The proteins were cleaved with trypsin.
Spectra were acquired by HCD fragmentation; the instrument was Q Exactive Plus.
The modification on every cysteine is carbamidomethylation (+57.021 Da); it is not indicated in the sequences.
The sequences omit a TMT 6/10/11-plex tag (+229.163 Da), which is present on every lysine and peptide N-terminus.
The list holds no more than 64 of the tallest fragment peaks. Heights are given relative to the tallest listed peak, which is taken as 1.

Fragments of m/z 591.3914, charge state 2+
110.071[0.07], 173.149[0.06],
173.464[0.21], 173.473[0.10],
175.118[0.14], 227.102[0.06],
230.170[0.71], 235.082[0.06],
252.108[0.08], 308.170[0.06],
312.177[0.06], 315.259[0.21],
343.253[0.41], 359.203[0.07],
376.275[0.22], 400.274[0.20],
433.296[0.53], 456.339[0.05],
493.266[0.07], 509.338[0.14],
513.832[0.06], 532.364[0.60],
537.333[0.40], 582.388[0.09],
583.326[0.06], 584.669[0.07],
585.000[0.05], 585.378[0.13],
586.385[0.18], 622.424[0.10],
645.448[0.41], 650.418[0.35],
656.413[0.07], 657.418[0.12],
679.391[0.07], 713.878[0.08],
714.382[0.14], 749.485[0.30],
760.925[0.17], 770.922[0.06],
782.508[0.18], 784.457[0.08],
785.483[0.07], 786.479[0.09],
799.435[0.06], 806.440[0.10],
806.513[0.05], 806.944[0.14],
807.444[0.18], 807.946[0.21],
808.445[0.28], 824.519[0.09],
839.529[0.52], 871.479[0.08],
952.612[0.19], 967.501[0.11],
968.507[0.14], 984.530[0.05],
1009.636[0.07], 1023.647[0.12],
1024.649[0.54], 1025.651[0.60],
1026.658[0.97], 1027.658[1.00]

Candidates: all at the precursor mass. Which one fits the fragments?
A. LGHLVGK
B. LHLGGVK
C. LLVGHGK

Answer: A

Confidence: 99%
Marked peaks:
m/z 110.07: H immonium
m/z 230.17: intact tag
m/z 308.17: internal GHL
m/z 315.26: a1+
m/z 343.25: b1+
m/z 376.28: y1+
m/z 400.27: b2+
m/z 433.30: y2+
m/z 509.34: a3+
m/z 532.36: y3+
m/z 537.33: b3+
m/z 582.39: precursor-H2O++
m/z 622.42: a4+
m/z 645.45: y4+
m/z 650.42: b4+
m/z 749.49: b5+
m/z 782.51: y5+
m/z 806.51: b6+
m/z 839.53: y6+